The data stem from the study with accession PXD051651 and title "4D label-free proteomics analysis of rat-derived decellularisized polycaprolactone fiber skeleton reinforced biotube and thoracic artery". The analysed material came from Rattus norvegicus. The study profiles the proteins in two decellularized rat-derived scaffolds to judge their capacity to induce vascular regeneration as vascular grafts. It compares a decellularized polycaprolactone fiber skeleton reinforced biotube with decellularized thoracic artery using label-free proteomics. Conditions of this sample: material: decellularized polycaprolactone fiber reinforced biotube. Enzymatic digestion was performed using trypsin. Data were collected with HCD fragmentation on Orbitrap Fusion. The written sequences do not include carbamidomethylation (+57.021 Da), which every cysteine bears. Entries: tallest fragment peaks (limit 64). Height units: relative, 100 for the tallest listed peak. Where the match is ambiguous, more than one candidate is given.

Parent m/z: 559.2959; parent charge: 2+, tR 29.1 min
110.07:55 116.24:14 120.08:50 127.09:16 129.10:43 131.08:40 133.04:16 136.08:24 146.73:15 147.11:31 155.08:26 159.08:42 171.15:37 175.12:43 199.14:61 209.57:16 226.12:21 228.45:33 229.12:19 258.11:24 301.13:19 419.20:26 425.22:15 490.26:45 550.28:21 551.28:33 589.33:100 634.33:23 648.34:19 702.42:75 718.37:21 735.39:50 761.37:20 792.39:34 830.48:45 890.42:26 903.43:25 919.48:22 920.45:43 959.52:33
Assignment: SAEQIVESVR (firm)
Formula: C46H80N14O18 | Backbone bonds with an ion: 6 of 9 | Order not shown by the fragments: S1-A2, E7-V9
Ions assigned:
110.07 55 ?
116.24 14 ?
120.08 50 ?
127.09 16 ?
129.10 43 ?
131.08 40 a2
133.04 16 ?
136.08 24 ?
146.73 15 ?
147.11 31 ?
155.08 26 ?
159.08 42 b2
171.15 37 ?
175.12 43 y1
199.14 61 ?
209.57 16 ?
226.12 21 ?
228.45 33 ?
229.12 19 ?
258.11 24 ?
301.13 19 ?
419.20 26 ?
425.22 15 ?
490.26 45 y4
550.28 21 ?
551.28 33 ?
589.33 100 y5
634.33 23 ?
648.34 19 ?
702.42 75 y6
718.37 21 ?
735.39 50 ?
761.37 20 ?
792.39 34 ?
830.48 45 y7
890.42 26 ?
903.43 25 ?
919.48 22 ?
920.45 43 ?
959.52 33 y8